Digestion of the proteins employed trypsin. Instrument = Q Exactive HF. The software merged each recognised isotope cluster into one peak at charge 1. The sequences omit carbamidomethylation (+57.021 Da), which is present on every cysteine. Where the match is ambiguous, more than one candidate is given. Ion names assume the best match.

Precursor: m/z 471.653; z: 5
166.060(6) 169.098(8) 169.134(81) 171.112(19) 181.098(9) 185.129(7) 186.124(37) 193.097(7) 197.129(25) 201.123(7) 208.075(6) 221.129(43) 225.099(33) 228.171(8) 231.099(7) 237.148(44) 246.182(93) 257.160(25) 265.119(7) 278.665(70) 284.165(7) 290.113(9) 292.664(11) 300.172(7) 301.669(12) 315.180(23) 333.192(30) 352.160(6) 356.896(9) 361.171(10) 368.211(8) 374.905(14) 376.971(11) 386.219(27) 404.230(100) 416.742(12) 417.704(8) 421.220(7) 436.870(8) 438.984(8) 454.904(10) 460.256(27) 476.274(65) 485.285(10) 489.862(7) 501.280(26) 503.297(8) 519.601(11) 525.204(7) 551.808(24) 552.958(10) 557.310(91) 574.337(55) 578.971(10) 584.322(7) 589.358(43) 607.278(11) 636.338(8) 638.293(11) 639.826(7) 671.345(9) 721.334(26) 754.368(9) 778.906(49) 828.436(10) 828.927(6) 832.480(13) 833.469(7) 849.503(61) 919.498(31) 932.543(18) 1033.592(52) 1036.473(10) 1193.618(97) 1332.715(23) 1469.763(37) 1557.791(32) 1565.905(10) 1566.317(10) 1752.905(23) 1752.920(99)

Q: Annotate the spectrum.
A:
* 246.182 = y2
* 476.274 = y4
* 589.358 = y5
* 832.480 = y7
* 416.742 = y7^2+
* 919.498 = y8
* 460.256 = y8^2+
* 421.220 = y11^3+
* 1332.715 = y12
* 1469.763 = y13
* 778.906 = y14^2+
* 519.601 = y14^3+
* 828.436 = y15^2+
* 1752.920 = y16
* 257.160 = b3
* 404.230 = b4
* 501.280 = b5
* 301.669 = b6^2+
* 228.171 = y2-H2O
* 386.219 = b4-H2O
* 584.322 = b6-H2O
* 292.664 = b6-H2O^2+
* 333.192 = internal GKF

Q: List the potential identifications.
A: AGKFPTPVSHADNLSDKITEVK
Confidence in the match: confident, 99%

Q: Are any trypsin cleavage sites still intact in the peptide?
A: 2, located after K3 and K17.

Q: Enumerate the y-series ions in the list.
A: y2, y4, y5, y7, y8, y11, y12, y13, y14, y15 and y16.

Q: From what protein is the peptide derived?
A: Ribosomal protein (BJF96_g1783, A0A2J8DSQ3), residues 131 to 152.

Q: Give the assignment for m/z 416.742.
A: m/z 416.742, ion y7^2+, the last 7 residues (DKITEVK), charge 2+.